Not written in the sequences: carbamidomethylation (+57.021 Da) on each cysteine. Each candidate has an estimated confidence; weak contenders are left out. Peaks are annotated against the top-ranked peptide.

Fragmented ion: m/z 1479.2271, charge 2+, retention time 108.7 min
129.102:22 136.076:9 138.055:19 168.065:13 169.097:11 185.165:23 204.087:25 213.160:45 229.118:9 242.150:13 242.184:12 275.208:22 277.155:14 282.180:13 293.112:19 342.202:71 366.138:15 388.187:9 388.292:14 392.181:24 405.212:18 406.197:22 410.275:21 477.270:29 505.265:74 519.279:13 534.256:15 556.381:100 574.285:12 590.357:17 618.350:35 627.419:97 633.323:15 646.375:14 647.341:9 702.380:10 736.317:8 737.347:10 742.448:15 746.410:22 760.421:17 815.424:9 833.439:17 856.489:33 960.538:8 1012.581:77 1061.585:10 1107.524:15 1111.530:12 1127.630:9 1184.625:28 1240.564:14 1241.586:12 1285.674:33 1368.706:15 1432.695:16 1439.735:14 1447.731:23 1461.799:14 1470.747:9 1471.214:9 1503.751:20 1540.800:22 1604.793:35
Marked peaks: 129.102 -> y1-H2O; 136.076 -> immonium Y; 169.097 -> internal AP; 185.165 -> a2; 213.160 -> b2; 229.118 -> internal VE; 242.150 -> internal LQ; 242.184 -> internal LK; 275.208 -> y2; 277.155 -> internal YL; 282.180 -> internal PAL; 293.112 -> internal EY; 342.202 -> b3; 388.187 -> internal EYL-H2O; 388.292 -> y3; 392.181 -> internal VEY; 405.212 -> internal YLQ; 406.197 -> internal EYL; 410.275 -> internal PALK; 477.270 -> a4; 505.265 -> b4; 534.256 -> internal EYLQ; 556.381 -> y5; 590.357 -> a5; 618.350 -> b5; 627.419 -> y6; 742.448 -> y7; 746.410 -> b6; 815.424 -> b7-H2O; 833.439 -> b7; 856.489 -> y8; 1012.581 -> y10; 1111.530 -> b9; 1184.625 -> y12; 1240.564 -> b10; 1285.674 -> y13; 1368.706 -> y14-CH4SO; 1503.751 -> y15; 1540.800 -> y16-CH4SO; 1604.793 -> y16
Potential peptides:
1. IVEYLQSYDEITAM[+15.9949]TGDGVNDAPALKK	very high, 99%
Mods: oxidation on M14
Chemical formula: C129H205N31O46S
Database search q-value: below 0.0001
Order not fixed by the main ion series: I1-V2, Y8-D9, A13-M14, G16-D17, G18-V19, P23-A24

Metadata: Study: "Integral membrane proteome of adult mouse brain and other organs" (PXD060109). The sample comes from Mus musculus. Recorded for this sample: genotype: wild type; material: skeletal muscle; extract: integral membrane fraction (carbonate-extracted); time: adult. Digest: trypsin.